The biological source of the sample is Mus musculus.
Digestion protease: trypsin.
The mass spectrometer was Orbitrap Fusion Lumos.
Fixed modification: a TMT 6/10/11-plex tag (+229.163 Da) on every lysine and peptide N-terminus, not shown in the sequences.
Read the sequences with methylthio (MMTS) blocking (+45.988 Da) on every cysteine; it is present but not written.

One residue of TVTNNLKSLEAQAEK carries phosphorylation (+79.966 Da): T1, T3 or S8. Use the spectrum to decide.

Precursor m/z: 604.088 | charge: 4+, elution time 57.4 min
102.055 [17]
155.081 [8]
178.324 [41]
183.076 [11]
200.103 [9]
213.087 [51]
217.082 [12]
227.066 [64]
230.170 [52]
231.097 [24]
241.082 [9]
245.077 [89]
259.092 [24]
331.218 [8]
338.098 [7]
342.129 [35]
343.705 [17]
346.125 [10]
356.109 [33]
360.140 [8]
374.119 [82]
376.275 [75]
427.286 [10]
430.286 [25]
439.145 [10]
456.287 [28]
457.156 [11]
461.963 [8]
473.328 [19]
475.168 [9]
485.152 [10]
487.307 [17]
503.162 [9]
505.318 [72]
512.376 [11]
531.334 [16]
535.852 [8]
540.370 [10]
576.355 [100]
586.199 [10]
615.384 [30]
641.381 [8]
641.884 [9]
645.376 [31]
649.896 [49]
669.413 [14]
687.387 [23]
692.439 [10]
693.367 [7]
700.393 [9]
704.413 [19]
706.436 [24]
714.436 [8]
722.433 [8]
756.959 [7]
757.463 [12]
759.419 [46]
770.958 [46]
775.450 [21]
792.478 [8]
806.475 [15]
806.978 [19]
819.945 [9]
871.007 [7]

It is S8, and not T3, that fits b7++ at 615.384, b4 at 645.376 and b5 at 759.419. What is seen for b7++ at 615.384, b4 at 645.376 and b5 at 759.419 fits S8 and does not fit T1. So it is S8: TVTNNLKS(ph)LEAQAEK.

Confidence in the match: 99%
What each peak is: {"376.275": "y1", "505.318": "y2", "576.355": "y3", "704.413": "y4", "775.450": "y5", "331.218": "b1", "430.286": "b2", "531.334": "b3", "645.376": "b4", "759.419": "b5", "615.384": "b7++", "819.945": "b10++", "487.307": "y2-H2O", "687.387": "y4-NH3", "343.705": "y4-H2O++", "722.433": "y9-H3PO4++", "649.896": "b8-H3PO4++", "706.436": "b9-H3PO4++", "770.958": "b10-H3PO4++", "806.475": "b11-H3PO4++", "200.103": "AQ internal", "102.055": "E immonium", "230.170": "whole tag", "806.978": "b11-H3PO4++ isotope"}